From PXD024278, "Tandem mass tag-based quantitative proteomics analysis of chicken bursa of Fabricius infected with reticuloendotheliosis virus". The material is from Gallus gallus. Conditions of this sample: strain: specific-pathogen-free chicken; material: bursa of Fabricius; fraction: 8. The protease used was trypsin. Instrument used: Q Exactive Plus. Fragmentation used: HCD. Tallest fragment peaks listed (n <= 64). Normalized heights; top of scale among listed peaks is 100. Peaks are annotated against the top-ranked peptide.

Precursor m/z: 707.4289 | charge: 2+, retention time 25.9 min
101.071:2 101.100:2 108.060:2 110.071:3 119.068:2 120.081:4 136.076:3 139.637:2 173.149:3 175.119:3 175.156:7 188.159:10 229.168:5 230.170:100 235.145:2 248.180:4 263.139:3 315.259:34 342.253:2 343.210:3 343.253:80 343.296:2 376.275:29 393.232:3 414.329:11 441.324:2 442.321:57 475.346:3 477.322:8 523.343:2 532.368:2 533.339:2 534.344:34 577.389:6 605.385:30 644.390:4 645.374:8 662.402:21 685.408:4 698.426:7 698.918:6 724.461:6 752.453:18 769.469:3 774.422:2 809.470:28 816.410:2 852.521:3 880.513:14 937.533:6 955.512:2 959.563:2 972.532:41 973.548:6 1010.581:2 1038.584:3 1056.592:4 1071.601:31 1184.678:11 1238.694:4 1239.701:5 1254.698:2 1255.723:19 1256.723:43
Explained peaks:
376.275	y1
477.322	y2
534.344	y3
662.402	y4
809.470	y5
972.532	y6
1071.601	y7
343.253	b1
442.321	b2
605.385	b3
752.453	b4
880.513	b5
937.533	b6
1038.584	b7
644.390	y4-18
645.374	y4-17
955.512	y6-17
315.259	a1
414.329	a2
577.389	a3
724.461	a4
852.521	a5
1010.581	a7
698.426	prec-18^2+
698.918	prec-17^2+
235.145	VY-28 internal
263.139	VY internal
101.071	immonium Q
120.081	immonium F
136.076	immonium Y
230.170	cleaved tag
Peptide matches:
#1 (tmt)-LVYFQGTK(tmt) (confidence 99%)
Matched intensity: 78%; Observed mass: 1412.843 Da